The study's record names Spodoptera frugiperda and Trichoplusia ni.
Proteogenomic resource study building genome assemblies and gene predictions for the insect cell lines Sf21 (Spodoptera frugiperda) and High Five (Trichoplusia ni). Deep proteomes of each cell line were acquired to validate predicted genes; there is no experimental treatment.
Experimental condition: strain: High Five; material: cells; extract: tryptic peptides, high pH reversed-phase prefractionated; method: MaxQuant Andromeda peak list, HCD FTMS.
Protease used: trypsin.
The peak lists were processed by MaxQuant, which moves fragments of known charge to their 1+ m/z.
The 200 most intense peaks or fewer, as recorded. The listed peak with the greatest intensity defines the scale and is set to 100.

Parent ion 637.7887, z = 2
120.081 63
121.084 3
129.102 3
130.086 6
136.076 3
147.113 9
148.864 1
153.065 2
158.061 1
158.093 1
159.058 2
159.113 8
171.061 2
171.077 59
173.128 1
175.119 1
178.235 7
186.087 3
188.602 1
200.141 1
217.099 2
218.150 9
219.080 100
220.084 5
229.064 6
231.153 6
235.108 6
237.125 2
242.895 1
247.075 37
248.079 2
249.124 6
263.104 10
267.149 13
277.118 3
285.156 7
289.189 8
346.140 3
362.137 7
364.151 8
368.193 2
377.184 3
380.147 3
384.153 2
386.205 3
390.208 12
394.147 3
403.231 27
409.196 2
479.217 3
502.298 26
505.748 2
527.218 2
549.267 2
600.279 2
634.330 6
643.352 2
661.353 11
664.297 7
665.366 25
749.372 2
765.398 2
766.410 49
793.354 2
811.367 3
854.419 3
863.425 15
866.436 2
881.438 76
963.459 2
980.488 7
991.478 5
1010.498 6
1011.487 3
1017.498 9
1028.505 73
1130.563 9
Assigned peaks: 219.080 -> a2, 881.438 -> y8, 1028.505 -> y9, 120.081 -> imm. F, 766.410 -> y7, 247.075 -> b2, 403.231 -> y4, 502.298 -> y5, 665.366 -> y6, 863.425 -> y8-H2O, 263.104 -> FD internal, 147.113 -> y1, 218.150 -> y2, 289.189 -> y3, 364.151 -> FDT internal, 362.137 -> DTY-H2O internal, 285.156 -> VNA internal, 235.108 -> FD-CO internal, 1010.498 -> y9-H2O, 229.064 -> b2-H2O, 130.086 -> y1-NH3, 220.084 -> a2 M+1, 1011.487 -> y9-NH3, 386.205 -> y4-NH3, 377.184 -> YVN internal, 129.102 -> y1-H2O, 136.076 -> imm. Y, 121.084 -> imm. F M+1, 394.147 -> b3, 479.217 -> DTYV internal, 380.147 -> DTY internal, 346.140 -> FDT-H2O internal, 186.087 -> NA internal, 527.218 -> FDTY internal, 248.079 -> b2 M+1, 505.748 -> y9-H2O++, 158.093 -> NA-CO internal, 200.141 -> y2-H2O
Assignment: DMFDTYVNAAK (confidence 99%)
PTMs: none
Formula: C56H83N13O19S
Calculated mass: 1273.5649 Da
Precursor error: -1.6 ppm
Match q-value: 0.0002
Source protein: Luciferin 4-monooxygenase-like (LOC113493425, A0A7E5VFZ4)
Position in protein: 121-131
Species: Trichoplusia ni
Neutral mass: 1273.563 Da
Order not fixed by the main ion series: D1-M2